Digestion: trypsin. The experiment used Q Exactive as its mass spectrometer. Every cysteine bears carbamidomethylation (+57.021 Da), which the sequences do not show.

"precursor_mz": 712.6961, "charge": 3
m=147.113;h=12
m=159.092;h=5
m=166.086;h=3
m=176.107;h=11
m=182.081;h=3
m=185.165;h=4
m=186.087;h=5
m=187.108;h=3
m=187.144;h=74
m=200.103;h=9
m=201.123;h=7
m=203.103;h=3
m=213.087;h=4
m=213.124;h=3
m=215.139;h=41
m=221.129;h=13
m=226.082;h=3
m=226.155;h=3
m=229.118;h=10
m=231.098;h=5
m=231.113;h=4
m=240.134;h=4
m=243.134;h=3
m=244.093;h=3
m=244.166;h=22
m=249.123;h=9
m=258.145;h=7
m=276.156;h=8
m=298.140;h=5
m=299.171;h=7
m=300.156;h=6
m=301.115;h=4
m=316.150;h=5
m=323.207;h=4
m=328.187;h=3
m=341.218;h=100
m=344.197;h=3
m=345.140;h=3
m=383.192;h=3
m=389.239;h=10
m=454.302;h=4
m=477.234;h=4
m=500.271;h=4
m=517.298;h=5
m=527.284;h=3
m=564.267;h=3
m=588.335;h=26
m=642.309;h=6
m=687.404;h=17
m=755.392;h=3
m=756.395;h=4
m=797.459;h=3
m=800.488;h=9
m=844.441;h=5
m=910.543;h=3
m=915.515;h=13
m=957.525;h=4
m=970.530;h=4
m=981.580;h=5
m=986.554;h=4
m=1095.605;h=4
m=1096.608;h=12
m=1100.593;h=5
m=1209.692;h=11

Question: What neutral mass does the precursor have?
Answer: 2135.066 Da, found by subtracting 1.00728 from the m/z and multiplying the difference by 3.

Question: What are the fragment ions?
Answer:
y1: 147.11
y2: 276.16
y3: 389.24
y4: 517.30
y5: 588.34
y6: 687.40
y7: 800.49
y8: 915.52
y9: 986.55
y10: 1100.59
b2: 249.12
b4: 477.23
b5: 564.27
y2-18: 258.15
y4-17: 500.27
b2-18: 231.11
b3-18: 344.20
a2: 221.13
int IDS-18: 298.14
int VAQ: 299.17
int ADL: 300.16
int NAD: 301.12
int IDS: 316.15
int DLV: 328.19
int TEN: 345.14

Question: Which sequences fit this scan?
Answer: FTIDSLETENADLVAQIEK
Conf.: near certain
Not ruled out: none

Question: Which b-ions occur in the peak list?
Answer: b2, b4 and b5.

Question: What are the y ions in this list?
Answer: y1, y2, y3, y4, y5, y6, y7, y8, y9 and y10.

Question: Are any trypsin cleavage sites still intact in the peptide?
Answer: No site was missed.